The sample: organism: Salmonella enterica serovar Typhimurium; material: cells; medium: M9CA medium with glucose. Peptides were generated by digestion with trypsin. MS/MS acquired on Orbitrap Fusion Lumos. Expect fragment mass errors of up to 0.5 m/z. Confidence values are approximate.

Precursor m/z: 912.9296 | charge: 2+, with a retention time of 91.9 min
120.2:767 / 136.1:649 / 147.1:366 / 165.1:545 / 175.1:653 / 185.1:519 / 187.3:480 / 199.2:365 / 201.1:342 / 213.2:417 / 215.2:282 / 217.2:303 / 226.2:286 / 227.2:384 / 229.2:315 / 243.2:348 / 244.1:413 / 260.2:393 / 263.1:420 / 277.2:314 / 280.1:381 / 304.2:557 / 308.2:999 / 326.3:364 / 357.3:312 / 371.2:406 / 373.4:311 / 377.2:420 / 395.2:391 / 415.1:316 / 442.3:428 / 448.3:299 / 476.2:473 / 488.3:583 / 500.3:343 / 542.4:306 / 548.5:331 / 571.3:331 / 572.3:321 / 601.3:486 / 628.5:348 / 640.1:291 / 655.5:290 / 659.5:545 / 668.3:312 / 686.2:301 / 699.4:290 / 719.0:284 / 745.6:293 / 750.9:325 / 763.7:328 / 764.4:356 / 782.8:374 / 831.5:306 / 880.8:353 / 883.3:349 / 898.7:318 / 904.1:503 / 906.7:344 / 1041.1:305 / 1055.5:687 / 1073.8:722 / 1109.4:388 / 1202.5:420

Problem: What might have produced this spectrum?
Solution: FC[Carbamidomethyl]SVEM[Oxidation]GSFYLDIIK
Chance of being right: 0.99

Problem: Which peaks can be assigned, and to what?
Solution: {"136.1": "immonium Y", "147.1": "y1", "260.2": "y2", "280.1": "a2", "308.2": "b2", "373.4": "y3", "377.2": "b3-H2O", "395.2": "b3", "476.2": "b4-H2O", "488.3": "y4", "601.3": "y5", "764.4": "y6", "904.1": "precursor-H2O^2", "1055.5": "y9", "1202.5": "y10"}

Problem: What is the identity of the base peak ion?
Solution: You are looking at b2 at m/z 308.2, which corresponds to the first 2 residues (FC), charge 1+.